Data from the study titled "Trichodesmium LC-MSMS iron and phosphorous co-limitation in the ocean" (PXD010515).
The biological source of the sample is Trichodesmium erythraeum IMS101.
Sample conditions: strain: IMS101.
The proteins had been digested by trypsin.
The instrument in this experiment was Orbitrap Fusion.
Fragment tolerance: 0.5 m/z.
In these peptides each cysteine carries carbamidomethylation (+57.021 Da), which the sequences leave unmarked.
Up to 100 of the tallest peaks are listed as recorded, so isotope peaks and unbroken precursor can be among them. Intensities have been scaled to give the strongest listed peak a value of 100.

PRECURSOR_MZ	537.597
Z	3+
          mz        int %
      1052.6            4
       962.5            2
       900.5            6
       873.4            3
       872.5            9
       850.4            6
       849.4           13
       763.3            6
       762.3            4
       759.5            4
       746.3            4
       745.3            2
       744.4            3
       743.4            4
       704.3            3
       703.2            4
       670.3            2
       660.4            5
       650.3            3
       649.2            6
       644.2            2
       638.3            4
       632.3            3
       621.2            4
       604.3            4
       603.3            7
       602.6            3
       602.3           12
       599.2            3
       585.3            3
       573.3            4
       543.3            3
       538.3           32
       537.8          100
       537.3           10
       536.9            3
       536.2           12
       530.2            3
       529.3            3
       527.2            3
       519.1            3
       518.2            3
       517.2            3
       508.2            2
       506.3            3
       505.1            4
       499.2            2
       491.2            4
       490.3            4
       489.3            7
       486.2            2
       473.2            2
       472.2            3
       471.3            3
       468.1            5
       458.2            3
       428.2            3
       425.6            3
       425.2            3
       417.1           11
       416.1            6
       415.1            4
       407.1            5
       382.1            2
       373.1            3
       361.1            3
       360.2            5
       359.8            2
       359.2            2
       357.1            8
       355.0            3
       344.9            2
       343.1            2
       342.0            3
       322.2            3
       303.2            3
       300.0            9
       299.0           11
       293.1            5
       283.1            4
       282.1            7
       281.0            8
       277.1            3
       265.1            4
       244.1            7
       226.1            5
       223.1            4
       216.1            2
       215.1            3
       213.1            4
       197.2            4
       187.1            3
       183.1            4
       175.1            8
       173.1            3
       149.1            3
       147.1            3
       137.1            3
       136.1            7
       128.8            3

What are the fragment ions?
y1 = 147.1 | y3 = 360.2 | y4 = 489.3 | y5 = 602.3 | y8 = 962.5 | b2 = 293.1 | b3 = 407.1 | b5 = 649.2 | b8++ = 505.1 | y4-NH3 = 472.2 | b4-NH3 = 519.1 | a2 = 265.1 | a4 = 508.2 | y7 or b7 = 849.4 | immonium Y = 136.1 | b5 13C = 650.3

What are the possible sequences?
YENELLSCLENVK
Certainty: 0.99